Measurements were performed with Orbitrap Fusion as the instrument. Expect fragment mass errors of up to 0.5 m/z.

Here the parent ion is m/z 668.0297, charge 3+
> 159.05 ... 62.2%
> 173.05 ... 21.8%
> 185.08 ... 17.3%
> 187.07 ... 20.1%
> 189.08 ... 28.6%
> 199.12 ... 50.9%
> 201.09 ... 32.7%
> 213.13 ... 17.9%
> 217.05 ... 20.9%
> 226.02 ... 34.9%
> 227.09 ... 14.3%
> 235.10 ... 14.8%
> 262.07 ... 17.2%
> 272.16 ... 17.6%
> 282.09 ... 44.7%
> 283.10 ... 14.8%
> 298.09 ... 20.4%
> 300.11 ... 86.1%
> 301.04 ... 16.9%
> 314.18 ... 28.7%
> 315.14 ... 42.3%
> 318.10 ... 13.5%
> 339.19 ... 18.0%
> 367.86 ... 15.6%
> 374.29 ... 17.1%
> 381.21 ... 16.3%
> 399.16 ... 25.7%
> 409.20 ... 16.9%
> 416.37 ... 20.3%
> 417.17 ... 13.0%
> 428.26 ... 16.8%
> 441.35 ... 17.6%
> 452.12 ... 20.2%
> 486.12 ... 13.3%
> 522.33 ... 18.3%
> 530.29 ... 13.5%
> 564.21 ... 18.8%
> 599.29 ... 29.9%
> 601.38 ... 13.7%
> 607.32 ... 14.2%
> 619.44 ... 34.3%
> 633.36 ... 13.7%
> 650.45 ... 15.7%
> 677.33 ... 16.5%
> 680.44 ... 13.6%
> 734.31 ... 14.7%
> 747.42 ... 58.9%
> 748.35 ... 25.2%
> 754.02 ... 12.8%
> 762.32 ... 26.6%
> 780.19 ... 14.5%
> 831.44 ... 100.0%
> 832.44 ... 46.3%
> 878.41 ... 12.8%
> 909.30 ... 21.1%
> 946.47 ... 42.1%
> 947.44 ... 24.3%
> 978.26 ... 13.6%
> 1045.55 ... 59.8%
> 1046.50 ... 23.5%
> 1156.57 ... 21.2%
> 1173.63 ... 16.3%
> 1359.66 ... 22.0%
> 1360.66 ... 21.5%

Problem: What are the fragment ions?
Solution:
* 159.05 = Imm-W
* 189.08 = a2
* 199.12 = b2-H2O
* 217.05 = b2
* 300.11 = b3-H2O
* 318.10 = b3
* 367.86 = y6^2
* 381.21 = y3
* 399.16 = b4-H2O
* 416.37 = y7^2
* 530.29 = b5
* 601.38 = y5-H2O
* 619.44 = y5
* 680.44 = y11^2
* 734.31 = y6
* 831.44 = y7
* 832.44 = y7 13C
* 946.47 = y8
* 947.44 = y8 13C
* 1045.55 = y9
* 1046.50 = y9 13C
* 1156.57 = y10-NH3
* 1173.63 = y10
* 1359.66 = y11
* 1360.66 = y11 13C

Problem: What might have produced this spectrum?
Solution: DTTVIIWQVDPDTHLLK(+8)
Assignment confidence: 99%
Could also be: n/a

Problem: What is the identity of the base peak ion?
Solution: The peak at m/z 831.44 belongs to y7, i.e. the last 7 residues (PDTHLLK), charge 1+.

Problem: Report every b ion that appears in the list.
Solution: b2, b3 and b5.